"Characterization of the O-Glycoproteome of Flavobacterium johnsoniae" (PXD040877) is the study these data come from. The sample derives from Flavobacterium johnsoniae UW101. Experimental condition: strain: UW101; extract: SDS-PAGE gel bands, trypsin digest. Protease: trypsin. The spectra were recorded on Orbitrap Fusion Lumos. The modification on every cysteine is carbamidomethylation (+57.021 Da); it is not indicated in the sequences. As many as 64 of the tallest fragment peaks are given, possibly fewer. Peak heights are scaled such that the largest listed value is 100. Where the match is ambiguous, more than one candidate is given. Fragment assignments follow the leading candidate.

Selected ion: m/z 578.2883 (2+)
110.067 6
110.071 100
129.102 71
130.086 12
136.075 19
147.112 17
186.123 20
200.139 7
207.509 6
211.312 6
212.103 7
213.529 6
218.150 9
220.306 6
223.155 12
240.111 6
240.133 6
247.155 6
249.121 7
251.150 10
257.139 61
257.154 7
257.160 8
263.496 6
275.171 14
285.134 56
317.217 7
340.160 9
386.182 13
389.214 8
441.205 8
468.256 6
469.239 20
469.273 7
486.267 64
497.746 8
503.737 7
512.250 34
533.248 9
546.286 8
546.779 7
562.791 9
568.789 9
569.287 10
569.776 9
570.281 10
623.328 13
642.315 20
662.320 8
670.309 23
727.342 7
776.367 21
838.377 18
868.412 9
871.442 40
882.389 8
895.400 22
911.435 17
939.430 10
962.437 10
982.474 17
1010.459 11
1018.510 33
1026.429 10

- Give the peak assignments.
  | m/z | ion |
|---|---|
| 147.11 | y1 |
| 275.17 | y2 |
| 389.21 | y3 |
| 486.27 | y4 |
| 623.33 | y5 |
| 871.44 | y7 |
| 1018.51 | y8 |
| 285.13 | b2 |
| 386.18 | b3 |
| 533.25 | b4 |
| 670.31 | b5 |
| 441.21 | b7 2+ |
| 129.10 | y1-H2O |
| 130.09 | y1-NH3 |
| 257.16 | y2-H2O |
| 468.26 | y4-H2O |
| 469.24 | y4-NH3 |
| 257.14 | a2 |
| 642.32 | a5 |
| 569.29 | parent-H2O 2+ |
| 569.78 | parent-NH3 2+ |
| 212.10 | internal PN |
| 249.12 | internal FT |
| 340.16 | internal PNQ |
| 110.07 | imm H |
| 570.28 | parent-NH3 2+ M+1 |

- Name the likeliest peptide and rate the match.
  HFTFHPNQK (99%)

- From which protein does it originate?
  6-phosphogluconolactonase (Fjoh_4700, A5FAR3), residues 224 to 232.